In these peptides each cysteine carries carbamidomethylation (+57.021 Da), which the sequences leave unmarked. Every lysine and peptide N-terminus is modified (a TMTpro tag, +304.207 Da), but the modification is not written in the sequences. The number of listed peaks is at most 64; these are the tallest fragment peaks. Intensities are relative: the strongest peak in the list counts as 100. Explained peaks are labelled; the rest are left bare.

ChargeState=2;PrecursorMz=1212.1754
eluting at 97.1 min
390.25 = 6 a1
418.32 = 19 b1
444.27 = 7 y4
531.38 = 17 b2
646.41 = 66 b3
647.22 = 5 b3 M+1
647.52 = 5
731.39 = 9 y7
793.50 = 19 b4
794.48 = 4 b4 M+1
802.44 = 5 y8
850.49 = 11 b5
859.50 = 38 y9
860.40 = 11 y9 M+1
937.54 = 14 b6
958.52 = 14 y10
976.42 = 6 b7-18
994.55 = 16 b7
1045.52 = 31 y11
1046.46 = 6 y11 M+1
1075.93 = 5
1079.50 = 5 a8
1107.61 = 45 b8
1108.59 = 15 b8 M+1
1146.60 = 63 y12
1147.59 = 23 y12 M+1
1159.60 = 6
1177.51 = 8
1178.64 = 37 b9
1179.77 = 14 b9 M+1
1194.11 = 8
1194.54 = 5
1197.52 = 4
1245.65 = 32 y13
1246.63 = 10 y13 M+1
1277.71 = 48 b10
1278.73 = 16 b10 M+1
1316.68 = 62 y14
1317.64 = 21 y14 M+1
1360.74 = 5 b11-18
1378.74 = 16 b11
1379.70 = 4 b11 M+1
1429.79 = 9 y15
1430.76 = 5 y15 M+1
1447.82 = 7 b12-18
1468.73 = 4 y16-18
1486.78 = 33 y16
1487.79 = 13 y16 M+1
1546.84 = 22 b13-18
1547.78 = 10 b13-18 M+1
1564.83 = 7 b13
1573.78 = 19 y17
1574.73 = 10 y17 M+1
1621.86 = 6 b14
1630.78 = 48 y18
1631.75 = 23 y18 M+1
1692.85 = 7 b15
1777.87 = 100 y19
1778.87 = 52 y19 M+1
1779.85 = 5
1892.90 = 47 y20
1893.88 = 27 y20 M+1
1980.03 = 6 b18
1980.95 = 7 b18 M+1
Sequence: LIDFGSGIAVTSVGASAEAVVR
Estimated probability: 99%
Chemical formula: C101[13C]7H180N26[15N]2O34
Calculated mass: 2422.3392 Da
Precursor error: -1.2 ppm
Cleavages seen: 16 of 21
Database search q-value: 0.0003
Measured neutral mass: 2422.336 Da
Stretches of unproven order: S16-E18, A19-R22

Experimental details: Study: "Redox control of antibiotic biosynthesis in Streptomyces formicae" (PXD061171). Species sampled: Streptomyces formicae. The sample: material: whole-cell biomass; medium: SFM agar; time: 5 days growth. The protease used was trypsin. How were the spectra acquired? On Orbitrap Eclipse, using CID. Expect fragment mass errors of up to 0.5 m/z.